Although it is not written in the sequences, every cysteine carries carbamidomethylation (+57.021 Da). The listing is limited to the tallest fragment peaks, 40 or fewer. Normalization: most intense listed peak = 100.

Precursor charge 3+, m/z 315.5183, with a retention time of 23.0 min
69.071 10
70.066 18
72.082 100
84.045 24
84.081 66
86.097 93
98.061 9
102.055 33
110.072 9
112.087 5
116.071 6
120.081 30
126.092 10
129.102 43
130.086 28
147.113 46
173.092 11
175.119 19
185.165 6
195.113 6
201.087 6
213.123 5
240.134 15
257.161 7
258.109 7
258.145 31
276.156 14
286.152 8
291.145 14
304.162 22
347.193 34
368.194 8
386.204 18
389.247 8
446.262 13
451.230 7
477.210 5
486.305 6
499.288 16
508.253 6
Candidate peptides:
* KQEIVAEK (confidence 0.99)
Theoretical neutral mass: 943.5338 Da
Mass error: -0.8 ppm
Intensity explained: 78%
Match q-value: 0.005
Source protein: Coronin-1C (Coro1c, Q9WUM4)
Protein positions: 205-212
Organism: Mus musculus
Observed mass: 943.533 Da
Order taken from the database: K1-Q2
Fragment assignments: 147.113 [y1]; 276.156 [y2]; 347.193 [y3]; 446.262 [y4]; 257.161 [b2]; 386.204 [b3]; 499.288 [b4]; 129.102 [y1-H2O]; 130.086 [y1-NH3]; 258.145 [y2-H2O]; 240.134 [b2-NH3]; 120.081 [b2-H2O 2+]; 368.194 [b3-H2O]; 173.092 [AE-CO internal]; 201.087 [AE internal]; 258.109 [QE internal]; 72.082 [imm. V]; 84.045 [imm. E-H2O]; 84.081 [imm. K-NH3]; 86.097 [imm. L/I]; 102.055 [imm. E]

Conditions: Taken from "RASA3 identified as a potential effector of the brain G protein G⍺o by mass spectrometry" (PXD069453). The origin of the sample is Mus musculus. Experimental condition: material: whole brain lysate immunoprecipitate; treatment: anti-Gαo IP, GTPγS; dose: 100 µM nucleotide; extract: gel plug in-gel tryptic digest. Cleaved with trypsin. Tandem mass spectra were obtained on Q Exactive Plus.